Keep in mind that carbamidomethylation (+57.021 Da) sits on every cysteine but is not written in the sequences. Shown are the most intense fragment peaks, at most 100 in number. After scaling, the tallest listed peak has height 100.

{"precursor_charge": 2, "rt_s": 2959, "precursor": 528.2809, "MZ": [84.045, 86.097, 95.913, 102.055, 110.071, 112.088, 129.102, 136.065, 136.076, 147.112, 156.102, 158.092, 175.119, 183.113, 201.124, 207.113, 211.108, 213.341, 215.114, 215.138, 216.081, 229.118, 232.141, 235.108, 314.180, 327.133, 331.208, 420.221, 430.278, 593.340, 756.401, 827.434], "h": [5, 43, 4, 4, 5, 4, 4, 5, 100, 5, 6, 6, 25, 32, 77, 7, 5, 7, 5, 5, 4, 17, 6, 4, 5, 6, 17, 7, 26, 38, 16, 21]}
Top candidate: EVAYYVVGR, confident, 99%
Modifications: none | Molecular formula: C49H74N12O14 | Monoisotopic mass: 1054.5447 Da | Bond coverage: 7 of 8 | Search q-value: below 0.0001 | Order not shown by the fragments: E1-V2
What each peak is: {"84.05": "immonium E-H2O", "102.06": "a1", "112.09": "immonium R-NH3", "136.08": "immonium Y", "158.09": "y1-NH3", "175.12": "y1", "201.12": "a2", "207.11": "internal AY-CO", "211.11": "b2-H2O", "215.11": "y2-NH3", "229.12": "b2", "232.14": "y2", "235.11": "internal AY", "314.18": "y3-NH3", "327.13": "internal YY", "331.21": "y3", "430.28": "y4", "593.34": "y5", "756.40": "y6", "827.43": "y7"}

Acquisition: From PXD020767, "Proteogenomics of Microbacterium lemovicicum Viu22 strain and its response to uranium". The biological source of the sample is Microbacterium sp. LEw-1055. Shotgun proteomics of the bacterium Microbacterium lemovicicum Viu22 exposed to 10 µM uranyl nitrate versus an untreated control, sampled at 30 min, 4 h and 24 h. Proteins were identified against a database derived from the strain's complete genome. Proteins separated by SDS-PAGE, bands sliced and digested with trypsin; peptides analysed by nanoLC-MS/MS on a Q Exactive HF with a 180-min gradient. Conditions of this sample: strain: Viu22. Enzyme used for proteolysis: trypsin. Run on Q Exactive HF.